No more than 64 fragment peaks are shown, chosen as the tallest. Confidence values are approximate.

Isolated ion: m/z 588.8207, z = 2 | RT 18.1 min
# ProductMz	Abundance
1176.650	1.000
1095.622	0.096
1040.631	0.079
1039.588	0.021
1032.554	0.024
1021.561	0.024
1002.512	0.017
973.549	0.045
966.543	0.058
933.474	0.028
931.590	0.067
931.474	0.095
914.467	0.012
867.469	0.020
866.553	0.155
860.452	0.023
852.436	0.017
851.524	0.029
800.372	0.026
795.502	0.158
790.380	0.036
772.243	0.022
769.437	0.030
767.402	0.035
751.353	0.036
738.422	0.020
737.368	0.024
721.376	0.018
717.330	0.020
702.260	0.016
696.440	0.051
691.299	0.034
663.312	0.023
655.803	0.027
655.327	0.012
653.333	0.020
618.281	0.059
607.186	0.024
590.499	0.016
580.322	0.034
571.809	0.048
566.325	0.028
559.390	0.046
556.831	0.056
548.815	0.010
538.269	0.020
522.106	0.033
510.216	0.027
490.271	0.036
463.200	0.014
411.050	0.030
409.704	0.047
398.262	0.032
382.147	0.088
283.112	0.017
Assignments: {"y5": 559.390, "y6 +H": 696.440, "y7 +V": 795.502, "y7++": 398.262, "y8 +A": 866.553, "b3 +M[+15.9949]YA": 382.147, "b5 +VH": 618.281, "b6 +V": 717.330, "b7++ +T": 409.704, "b8 +L": 931.474, "b4-H2O": 463.200, "b7-H2O": 800.372, "b9-CH4SO": 966.543, "a2": 283.112, "precursor-CH4SO++": 556.831, "precursor-NH3++": 580.322, "precursor": 1176.650}
Peptide call: M[+15.9949]YAVHVTLVK, strong
PTMs: oxidation on M1
Mass error: -8.8 ppm
Matched intensity: 63%
Bond coverage: 7 of 9
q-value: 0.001
Organism: Phytophthora nicotianae
Measured neutral mass: 1175.627 Da
Stretches of unproven order: M1-Y2, V9-K10

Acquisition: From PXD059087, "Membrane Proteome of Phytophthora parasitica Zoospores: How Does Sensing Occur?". Taxonomy: Phytophthora nicotianae. The sample: material: zoospore flagella membrane fraction; time: zoospore stage; medium: V8 liquid medium, then 2% water agar for 7 days, zoospores released in water; extract: membrane-enriched (Mem-PER), SDS-PAGE gel band in-gel tryptic digest. For digestion, trypsin was used. The instrument was timsTOF Pro.